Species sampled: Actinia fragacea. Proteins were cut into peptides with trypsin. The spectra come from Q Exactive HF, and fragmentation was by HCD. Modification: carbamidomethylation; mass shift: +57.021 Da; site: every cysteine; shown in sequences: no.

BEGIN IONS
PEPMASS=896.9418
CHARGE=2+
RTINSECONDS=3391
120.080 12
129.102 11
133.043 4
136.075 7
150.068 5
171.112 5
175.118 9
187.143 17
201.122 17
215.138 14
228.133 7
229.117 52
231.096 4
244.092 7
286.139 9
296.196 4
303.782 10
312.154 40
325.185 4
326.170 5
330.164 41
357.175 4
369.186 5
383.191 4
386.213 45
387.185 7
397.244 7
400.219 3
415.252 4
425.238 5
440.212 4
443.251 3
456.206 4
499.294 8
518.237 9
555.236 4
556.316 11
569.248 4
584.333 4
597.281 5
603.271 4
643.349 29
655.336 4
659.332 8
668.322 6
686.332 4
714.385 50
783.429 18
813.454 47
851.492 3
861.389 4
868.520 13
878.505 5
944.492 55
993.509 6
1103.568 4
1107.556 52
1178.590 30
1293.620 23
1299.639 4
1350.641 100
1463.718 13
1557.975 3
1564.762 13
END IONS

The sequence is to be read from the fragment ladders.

Precursor: m/z 896.9418; charge: 2+; neutral mass: 1791.869 Da.

Take water plus a proton (19.018) as the start and read the y series from the C-terminus:
y1 175.118: +156.100 = R
y3 386.213: +211.095 = possibly N + P
y4 499.294: +113.081 = L/I
y5 556.316: +57.022 = G
y6 643.349: +87.033 = S
y7 714.385: +71.036 = A
y8 813.454: +99.069 = V
y9 944.492: +131.038 = M
y10 1107.556: +163.064 = Y
y11 1178.590: +71.034 = A
y12 1293.620: +115.030 = D
y13 1350.641: +57.021 = G
y14 1463.718: +113.077 = L/I
y15 1564.762: +101.044 = T
MH+ exceeds the last y ion by 228.11, corresponding to possibly D + L/I, or E + V

b-ion ladder, read starting at the N-terminus, from a single proton (1.007):
b2 229.117: +228.110 = possibly D + L/I, or E + V, or M + P
b3 330.164: +101.047 = T
b4 443.251: +113.087 = L/I
b ion 686.332: +243.081 = possibly D + Q, or E + N, or G + W

Result: <gap 228.110>TLGDAYMVASGL<gap 211.095>R, incomplete where a mass is shown. L is written for L/I.

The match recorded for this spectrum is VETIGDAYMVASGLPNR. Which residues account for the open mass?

VE accounts for the 228.110 gap (calc. 228.111).
PN accounts for the 211.095 gap (calc. 211.096).
Calculated mass 1791.883 Da; observed 1791.869 Da.

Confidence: strong
Identified fragments: imm Y 136.075 | int(IG) 171.112 | y(1) 175.118 | int(TI-CO) 187.143 | a(2) 201.122 | int(TI) 215.138 | b(2) 229.117 | int(ET) 231.096 | int(GDA) 244.092 | int(IGD) 286.139 | b(3)-H2O 312.154 | int(LPN) 325.185 | b(3) 330.164 | int(IGDA) 357.175 | y(3)-NH3 369.186 | y(3) 386.213 | int(TIGD) 387.185 | a(4) 415.252 | b(4)-H2O 425.238 | b(4) 443.251 | y(4) 499.294 | y(5) 556.316 | b(6)-H2O 597.281 | y(6) 643.349 | b(7)-H2O 668.322 | b(7) 686.332 | y(7) 714.385 | y(8) 813.454 | y(9) 944.492 | y(10) 1107.556 | y(11) 1178.590 | y(12) 1293.620 | y(13) 1350.641 | y(14) 1463.718 | y(15) 1564.762